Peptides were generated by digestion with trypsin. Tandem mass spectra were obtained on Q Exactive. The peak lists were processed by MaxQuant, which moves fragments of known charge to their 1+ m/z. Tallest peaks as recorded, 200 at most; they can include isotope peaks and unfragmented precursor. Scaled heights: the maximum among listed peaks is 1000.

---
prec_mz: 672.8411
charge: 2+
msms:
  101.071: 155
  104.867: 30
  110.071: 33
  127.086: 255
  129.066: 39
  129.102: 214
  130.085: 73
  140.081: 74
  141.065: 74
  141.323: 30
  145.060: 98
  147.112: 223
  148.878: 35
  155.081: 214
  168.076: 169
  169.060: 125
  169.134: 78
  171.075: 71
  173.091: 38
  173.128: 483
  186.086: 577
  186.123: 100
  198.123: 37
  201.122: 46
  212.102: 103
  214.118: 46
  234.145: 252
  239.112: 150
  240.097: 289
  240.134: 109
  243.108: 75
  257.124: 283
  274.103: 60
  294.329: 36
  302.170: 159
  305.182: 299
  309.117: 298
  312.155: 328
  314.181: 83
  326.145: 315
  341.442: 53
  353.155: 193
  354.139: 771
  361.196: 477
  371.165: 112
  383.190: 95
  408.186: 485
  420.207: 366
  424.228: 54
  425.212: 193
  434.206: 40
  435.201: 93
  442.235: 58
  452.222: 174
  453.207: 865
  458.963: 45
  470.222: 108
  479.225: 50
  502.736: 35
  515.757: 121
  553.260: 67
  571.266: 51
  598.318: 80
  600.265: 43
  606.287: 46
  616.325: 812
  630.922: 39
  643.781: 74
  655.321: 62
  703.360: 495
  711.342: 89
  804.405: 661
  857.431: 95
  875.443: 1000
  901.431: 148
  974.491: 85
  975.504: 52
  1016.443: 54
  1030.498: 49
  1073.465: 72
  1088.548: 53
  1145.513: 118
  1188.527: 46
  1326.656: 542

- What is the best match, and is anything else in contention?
  #1 QGANVATSPVDASK (confidence 0.99)

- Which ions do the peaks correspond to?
  101.071: a1; 129.066: internal-GA; 129.102: y1-H2O; 130.085: y1-NH3; 147.112: y1; 155.081: internal-AT-H2O; 168.076: b2-H2O; 169.060: b2-NH3; 173.091: internal-AT; 186.086: b2; 186.123: internal-NV-CO; 214.118: internal-NV; 234.145: y2; 239.112: b3-H2O; 240.097: b3-NH3; 243.108: internal-GAN; 257.124: b3; 274.103: internal-DAS; 305.182: y3; 312.155: internal-PVD; 353.155: b4-H2O; 354.139: b4-NH3; 371.165: b4; 383.190: internal-PVDA; 420.207: y4; 452.222: b5-H2O; 453.207: b5-NH3; 470.222: internal-PVDAS; 598.318: y6-H2O; 616.325: y6; 703.360: y7; 711.342: b8-H2O; 804.405: y8; 857.431: y9-H2O; 875.443: y9; 1088.548: y11

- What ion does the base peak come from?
  The identity of the m/z 875.443 peak is y9: the last 9 residues (ATSPVDASK), charge 1+.